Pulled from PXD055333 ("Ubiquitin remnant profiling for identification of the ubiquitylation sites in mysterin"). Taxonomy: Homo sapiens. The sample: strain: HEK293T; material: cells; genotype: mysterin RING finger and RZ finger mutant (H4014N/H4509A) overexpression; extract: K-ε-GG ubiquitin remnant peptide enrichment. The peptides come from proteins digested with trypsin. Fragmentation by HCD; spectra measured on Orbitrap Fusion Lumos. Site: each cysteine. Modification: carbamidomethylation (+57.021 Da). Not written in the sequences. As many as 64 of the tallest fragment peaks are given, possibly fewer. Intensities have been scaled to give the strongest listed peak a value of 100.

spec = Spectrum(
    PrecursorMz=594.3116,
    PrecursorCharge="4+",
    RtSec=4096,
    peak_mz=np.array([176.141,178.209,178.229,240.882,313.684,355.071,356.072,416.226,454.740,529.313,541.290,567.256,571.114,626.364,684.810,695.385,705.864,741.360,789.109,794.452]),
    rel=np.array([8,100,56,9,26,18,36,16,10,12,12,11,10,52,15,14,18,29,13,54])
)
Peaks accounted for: y4 416.23, y5 529.31, y6 626.36, y6 2+ 313.68, y8 794.45, b11 2+ 684.81, b12 2+ 741.36
Best candidate: SHCTVK(+114.04)DPESLLVPAPLSGPR
ID confidence: fairly high, 90%
PTMs: a diglycine remnant of ubiquitin on K6
Monoisotopic mass: 2373.2111 Da
Precursor mass error: +2.6 ppm
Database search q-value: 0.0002
Protein's organism: Homo sapiens
Precursor neutral mass: 2373.217 Da